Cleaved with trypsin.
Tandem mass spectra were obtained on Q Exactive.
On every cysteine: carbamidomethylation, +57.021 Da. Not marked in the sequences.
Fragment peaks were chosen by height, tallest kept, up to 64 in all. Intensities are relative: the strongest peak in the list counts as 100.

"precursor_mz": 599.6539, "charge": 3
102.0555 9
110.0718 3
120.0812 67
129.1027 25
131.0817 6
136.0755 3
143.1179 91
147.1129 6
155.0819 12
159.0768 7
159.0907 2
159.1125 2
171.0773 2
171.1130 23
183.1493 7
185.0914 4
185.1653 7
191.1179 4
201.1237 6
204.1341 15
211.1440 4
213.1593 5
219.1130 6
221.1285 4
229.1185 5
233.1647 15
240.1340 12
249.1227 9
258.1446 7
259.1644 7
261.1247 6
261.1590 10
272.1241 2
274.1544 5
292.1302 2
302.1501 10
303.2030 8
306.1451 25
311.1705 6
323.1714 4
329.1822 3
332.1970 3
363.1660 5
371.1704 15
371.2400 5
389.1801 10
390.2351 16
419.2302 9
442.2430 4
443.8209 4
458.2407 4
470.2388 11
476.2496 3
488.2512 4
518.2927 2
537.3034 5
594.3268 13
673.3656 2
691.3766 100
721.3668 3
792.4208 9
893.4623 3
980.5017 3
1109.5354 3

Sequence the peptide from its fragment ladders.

Neutral precursor mass: 1795.940 Da, from m/z 599.6539 at charge 3+.

Here is the y series, read from the C-terminus and starting from water plus a proton (19.018):
y1 147.1129: +128.0951 = K
y2 204.1341: +57.0212 = G
y3 303.2030: +99.0689 = V
y4 390.2351: +87.0321 = S
y5 537.3034: +147.0683 = F
y6 594.3268: +57.0234 = G
y7 691.3766: +97.0498 = P
y8 792.4208: +101.0442 = T
y9 893.4623: +101.0415 = T
y10 980.5017: +87.0394 = S
y11 1109.5354: +129.0337 = E
What is left from the last y ion to MH+: 687.41 = a stretch of undetermined residues

The b ladder begins at 1.007 (a proton) and is read from the N-terminus:
b2 171.1130: +170.1057 = a gap (could be A + V, or G + L/I, in either order)
b3 258.1446: +87.0316 = S
b4 329.1822: +71.0376 = A
b5 476.2496: +147.0674 = F

Across the two ladders, b 476.2496 to the complement of y 1109.5354: 212.17 = a gap (could be L/I + V, in either order)

From these steps alone: <gap 170.1057>SAF<gap 212.17>ESTTPGFSVGK.

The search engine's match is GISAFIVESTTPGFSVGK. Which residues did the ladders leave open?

GI accounts for the 170.1057 gap (calc. 170.106).
IV accounts for the 212.17 gap (calc. 212.152).
The whole peptide comes to 1795.936 Da, against 1795.940 measured.

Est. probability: 99%
Fragment matches: 147.1129: y1+; 204.1341: y2+; 303.2030: y3+; 390.2351: y4+; 537.3034: y5+; 594.3268: y6+; 691.3766: y7+; 792.4208: y8+; 893.4623: y9+; 980.5017: y10+; 1109.5354: y11+; 171.1130: b2+; 258.1446: b3+; 329.1822: b4+; 476.2496: b5+; 129.1027: y1-H2O+; 673.3656: y7-H2O+; 240.1340: b3-H2O+; 311.1705: b4-H2O+; 458.2407: b5-H2O+; 143.1179: a2+; 131.0817: internal-SA-CO; 155.0819: internal-PG; 159.0768: internal-SA; 185.1653: internal-IV-CO; 191.1179: internal-AF-CO; 201.1237: internal-IS; 213.1593: internal-IV; 219.1130: internal-AF; 229.1185: internal-VE; 233.1647: internal-FI-CO; 261.1590: internal-FI; 292.1302: internal-GFS; 302.1501: internal-PGF; 306.1451: internal-SAF; 332.1970: internal-AFI; 389.1801: internal-PGFS; 419.2302: internal-ISAF; 488.2512: internal-PGFSV; 102.0555: imm E; 120.0812: imm F